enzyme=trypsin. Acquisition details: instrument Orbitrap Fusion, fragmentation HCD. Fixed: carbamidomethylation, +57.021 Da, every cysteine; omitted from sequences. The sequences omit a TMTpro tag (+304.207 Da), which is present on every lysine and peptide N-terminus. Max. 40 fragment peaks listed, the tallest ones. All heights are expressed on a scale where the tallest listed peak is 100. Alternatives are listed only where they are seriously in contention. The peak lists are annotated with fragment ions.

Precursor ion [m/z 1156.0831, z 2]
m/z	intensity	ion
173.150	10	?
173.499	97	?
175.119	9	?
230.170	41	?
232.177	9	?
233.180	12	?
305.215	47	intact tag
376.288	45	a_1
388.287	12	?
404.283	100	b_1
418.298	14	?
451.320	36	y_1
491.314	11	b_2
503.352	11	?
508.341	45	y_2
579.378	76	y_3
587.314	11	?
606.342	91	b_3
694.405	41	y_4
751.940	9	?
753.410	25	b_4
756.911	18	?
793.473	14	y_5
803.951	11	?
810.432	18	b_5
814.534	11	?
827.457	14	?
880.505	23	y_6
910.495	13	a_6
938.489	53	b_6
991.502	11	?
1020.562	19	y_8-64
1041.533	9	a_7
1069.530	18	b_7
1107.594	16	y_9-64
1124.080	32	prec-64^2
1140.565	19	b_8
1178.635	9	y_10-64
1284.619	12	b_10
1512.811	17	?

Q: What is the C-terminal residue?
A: Lysine [K].

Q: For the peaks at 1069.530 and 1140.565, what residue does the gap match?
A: They sit 71.035 apart, and that matches alanine (A) (residue mass 71.037).

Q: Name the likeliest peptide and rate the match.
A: VSDFGQMASGM(+15.99)SVDAGK [99%]

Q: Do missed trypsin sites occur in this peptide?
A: Missed cleavages: none.

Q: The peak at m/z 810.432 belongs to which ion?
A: The peak at m/z 810.432 is the ion b_5, which here means the first 5 residues (VSDFG), charge 1+.